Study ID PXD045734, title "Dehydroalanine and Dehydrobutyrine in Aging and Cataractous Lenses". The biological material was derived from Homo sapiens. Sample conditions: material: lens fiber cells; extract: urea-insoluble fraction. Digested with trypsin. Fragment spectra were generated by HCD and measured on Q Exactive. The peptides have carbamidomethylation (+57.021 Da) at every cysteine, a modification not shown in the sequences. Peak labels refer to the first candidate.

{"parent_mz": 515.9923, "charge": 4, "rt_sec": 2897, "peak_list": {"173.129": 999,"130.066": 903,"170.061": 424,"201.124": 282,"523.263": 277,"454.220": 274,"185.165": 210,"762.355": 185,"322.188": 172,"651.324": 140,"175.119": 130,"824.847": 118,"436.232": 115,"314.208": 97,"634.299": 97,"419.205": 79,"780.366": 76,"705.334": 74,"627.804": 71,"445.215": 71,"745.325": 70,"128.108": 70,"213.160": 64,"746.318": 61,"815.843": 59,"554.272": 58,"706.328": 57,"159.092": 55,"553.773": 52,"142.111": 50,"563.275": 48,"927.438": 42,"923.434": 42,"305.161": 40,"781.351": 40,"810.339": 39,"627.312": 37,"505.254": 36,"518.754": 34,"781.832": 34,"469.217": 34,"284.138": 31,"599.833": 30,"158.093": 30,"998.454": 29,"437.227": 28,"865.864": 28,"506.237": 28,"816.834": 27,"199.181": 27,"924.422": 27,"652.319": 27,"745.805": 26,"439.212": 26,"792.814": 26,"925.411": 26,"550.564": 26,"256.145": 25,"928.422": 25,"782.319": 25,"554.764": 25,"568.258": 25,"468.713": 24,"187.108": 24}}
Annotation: no ion series assigned
Call: no reliable match